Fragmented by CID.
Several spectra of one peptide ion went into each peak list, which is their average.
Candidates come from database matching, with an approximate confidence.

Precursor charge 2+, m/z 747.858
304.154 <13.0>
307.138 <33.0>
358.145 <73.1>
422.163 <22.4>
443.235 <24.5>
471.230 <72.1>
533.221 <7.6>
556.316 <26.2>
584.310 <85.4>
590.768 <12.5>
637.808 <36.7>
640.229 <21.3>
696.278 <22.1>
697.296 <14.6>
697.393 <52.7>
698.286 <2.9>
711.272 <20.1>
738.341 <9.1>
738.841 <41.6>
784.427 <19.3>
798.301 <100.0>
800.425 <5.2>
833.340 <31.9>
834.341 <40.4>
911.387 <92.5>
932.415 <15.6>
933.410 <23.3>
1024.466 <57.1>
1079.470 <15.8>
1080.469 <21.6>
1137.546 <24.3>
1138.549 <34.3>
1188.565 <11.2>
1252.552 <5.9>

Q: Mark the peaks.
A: y2 +C[Carbamidomethyl]K = 307.138, y3 +D = 422.163, y5 +SM = 640.229, y6 +A = 711.272, y7 +S = 798.301, y8 +L = 911.387, y9 +L = 1024.466, y10 +L = 1137.546, y11++ +H = 637.808, b3 +YGH = 358.145, b4 +L = 471.230, b5 +L = 584.310, b6 +L = 697.393, b7 +S = 784.427, b11 = 1188.565, a4 = 443.235, a5 = 556.316, prec-H2O++ = 738.841, y10 iso1 = 1138.549

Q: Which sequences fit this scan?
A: YGHLLLSASMDC[Carbamidomethyl]K (confidence 99%)